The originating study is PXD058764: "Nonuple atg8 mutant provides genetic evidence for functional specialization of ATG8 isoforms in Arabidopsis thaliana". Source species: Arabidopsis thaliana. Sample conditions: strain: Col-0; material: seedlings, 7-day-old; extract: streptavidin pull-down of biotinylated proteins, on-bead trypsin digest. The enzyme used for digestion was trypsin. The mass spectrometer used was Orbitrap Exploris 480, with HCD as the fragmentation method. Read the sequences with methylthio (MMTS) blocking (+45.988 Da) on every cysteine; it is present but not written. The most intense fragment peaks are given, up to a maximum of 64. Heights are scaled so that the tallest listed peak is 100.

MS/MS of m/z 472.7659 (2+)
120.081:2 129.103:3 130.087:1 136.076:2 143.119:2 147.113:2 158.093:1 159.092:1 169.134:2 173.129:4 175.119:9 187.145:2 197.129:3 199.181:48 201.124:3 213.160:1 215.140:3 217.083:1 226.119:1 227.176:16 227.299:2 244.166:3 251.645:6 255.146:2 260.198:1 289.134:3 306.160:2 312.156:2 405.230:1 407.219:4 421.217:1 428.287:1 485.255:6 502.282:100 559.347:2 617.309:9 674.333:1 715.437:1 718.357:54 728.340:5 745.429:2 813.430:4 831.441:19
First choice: ILTDPVMR, firm, 99%
Modified residues: none
Molecular formula: C41H73N11O12S
Backbone bonds with an ion: 7 of 7
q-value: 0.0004
Neutral mass: 943.517 Da
Residues the ladder does not order: none
Peak annotations: 158.093 [y1-NH3], 169.134 [internal PV-CO], 175.119 [y1], 187.145 [internal LT-CO], 197.129 [internal PV], 199.181 [a2], 215.140 [internal LT], 217.083 [internal TD], 227.176 [b2], 251.645 [y4++], 289.134 [y2-NH3], 306.160 [y2], 312.156 [internal DPV], 405.230 [y3], 407.219 [y7-H2O++], 485.255 [y4-NH3], 502.282 [y4], 617.309 [y5], 718.357 [y6], 813.430 [y7-H2O], 831.441 [y7]